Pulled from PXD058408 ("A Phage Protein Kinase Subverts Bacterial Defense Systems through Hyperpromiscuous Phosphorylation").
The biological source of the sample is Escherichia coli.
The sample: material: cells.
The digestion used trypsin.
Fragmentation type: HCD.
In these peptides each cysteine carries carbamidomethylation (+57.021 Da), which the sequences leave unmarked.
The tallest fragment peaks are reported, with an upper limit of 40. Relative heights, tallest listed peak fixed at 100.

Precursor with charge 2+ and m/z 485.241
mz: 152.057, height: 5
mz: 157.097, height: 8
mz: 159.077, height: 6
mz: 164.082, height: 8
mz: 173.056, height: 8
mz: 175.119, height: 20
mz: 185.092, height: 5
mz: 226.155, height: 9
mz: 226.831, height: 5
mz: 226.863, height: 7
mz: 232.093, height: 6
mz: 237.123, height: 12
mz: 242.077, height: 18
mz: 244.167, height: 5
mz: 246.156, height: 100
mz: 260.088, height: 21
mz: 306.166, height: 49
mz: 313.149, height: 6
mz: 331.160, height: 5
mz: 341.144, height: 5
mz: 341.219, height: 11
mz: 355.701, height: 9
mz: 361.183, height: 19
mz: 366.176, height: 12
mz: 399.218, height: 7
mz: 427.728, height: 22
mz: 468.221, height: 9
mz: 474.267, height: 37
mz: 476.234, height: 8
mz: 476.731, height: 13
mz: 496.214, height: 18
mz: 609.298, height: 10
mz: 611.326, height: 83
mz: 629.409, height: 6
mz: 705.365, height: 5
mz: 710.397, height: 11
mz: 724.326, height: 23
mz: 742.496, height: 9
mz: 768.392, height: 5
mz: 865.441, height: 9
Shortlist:
#1 N(+0.98)GSVHIDAR (99%)
Modifications: deamidation on N1 | Elemental formula: C39H64N14O15 | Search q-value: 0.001 | Organism: Escherichia coli | Measured neutral mass: 968.467 Da | Order not shown by the fragments: none
Annotated peaks: b2 = 173.06, y1 = 175.12, a3 = 232.09, b3-H2O = 242.08, y2 = 246.16, b3 = 260.09, y5++ = 306.17, b4-H2O = 341.14, y6++ = 355.70, y3 = 361.18, int(HID) = 366.18, y7++ = 399.22, y8++ = 427.73, a5 = 468.22, y4 = 474.27, prec-H2O++ = 476.23, prec-NH3++ = 476.73, b5 = 496.21, b6 = 609.30, y5 = 611.33, y6 = 710.40, b7 = 724.33